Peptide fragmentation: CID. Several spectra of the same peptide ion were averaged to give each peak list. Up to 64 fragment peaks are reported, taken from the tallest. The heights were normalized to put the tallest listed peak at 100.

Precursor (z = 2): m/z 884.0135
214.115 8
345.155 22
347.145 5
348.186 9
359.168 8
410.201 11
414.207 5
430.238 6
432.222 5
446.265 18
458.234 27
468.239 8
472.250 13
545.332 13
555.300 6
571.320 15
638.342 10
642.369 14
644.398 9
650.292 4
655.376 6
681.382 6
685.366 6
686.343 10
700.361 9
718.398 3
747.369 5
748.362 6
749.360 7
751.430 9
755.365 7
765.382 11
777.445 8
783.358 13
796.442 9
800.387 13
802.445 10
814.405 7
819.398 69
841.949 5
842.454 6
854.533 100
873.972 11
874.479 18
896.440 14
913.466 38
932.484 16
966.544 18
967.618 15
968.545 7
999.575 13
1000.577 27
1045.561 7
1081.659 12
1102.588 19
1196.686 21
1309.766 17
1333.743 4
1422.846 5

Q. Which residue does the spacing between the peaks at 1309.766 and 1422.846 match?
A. Gap of 113.080 observed, consistent with residue mass 113.084 for leucine or isoleucine (L/I).

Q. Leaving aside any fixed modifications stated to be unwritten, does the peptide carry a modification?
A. No.

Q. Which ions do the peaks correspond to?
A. 446.265 -> y4, 545.332 -> y5, 644.398 -> y6, 854.533 -> y8, 967.618 -> y9, 1081.659 -> y10, 1196.686 -> y11, 1309.766 -> y12, 1422.846 -> y13, 777.445 -> y14^2, 214.115 -> b2, 345.155 -> b3, 458.234 -> b4, 571.320 -> b5, 686.343 -> b6, 800.387 -> b7, 913.466 -> b8, 783.358 -> b7-NH3, 896.440 -> b8-NH3, 430.238 -> a4, 359.168 -> NMI internal, 472.250 -> NMIL internal

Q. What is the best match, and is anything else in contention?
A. VNMILDNLPLVVSIAR (confidence 99%)

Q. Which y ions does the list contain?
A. y4, y5, y6, y8, y9, y10, y11, y12, y13 and y14.

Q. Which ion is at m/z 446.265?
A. That peak, m/z 446.265, is y4: the last 4 residues (SIAR), charge 1+.

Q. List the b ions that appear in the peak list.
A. b2, b3, b4, b5, b6, b7 and b8.